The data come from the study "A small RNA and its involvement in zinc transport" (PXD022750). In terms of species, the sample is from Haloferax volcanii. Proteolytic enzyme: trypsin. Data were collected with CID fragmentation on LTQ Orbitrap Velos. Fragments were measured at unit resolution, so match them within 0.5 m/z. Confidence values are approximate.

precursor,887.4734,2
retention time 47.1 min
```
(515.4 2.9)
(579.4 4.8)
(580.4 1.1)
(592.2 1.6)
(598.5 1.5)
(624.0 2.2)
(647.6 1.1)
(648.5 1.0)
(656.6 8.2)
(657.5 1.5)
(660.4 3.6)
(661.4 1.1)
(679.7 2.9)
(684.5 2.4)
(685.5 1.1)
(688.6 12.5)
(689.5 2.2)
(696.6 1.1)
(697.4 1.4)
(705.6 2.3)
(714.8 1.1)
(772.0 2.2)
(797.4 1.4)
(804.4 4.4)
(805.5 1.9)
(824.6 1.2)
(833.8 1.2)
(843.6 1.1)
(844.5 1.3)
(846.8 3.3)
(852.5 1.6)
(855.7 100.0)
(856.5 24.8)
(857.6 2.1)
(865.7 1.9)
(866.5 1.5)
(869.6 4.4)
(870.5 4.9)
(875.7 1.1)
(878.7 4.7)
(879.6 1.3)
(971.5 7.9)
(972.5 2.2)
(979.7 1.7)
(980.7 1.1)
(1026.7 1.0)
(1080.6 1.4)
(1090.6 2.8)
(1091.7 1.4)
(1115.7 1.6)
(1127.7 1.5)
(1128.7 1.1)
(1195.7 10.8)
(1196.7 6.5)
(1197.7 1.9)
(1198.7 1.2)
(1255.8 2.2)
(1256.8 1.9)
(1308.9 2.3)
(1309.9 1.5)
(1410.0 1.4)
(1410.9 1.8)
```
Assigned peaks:
| m/z | ion |
|---|---|
| 579.4 | y5 |
| 1090.6 | y10 |
| 624.0 | y11++ |
| 688.6 | y12++ |
| 684.5 | b6 |
| 1195.7 | b11 |
| 1308.9 | b12 |
| 656.6 | a6 |
| 878.7 | p-H2O++ |
| 580.4 | y5 13C |
| 685.5 | b6 13C |
| 1091.7 | y10 13C |
| 1196.7 | b11 13C |
| 1309.9 | b12 13C |
Shortlist: {"AVLDERPVVTDITM[+15.9949]AK": 0.99}
Modified residues: oxidation on M14; Chemical formula: C76H132N20O26S; Calculated monoisotopic mass: 1772.9342 Da; Precursor error: -1.1 ppm; Bonds covered: 5 of 15; Protein match: Precorrin-8X methylmutase (JK351_02980, A0A8T5CIH3); Residues: 71-86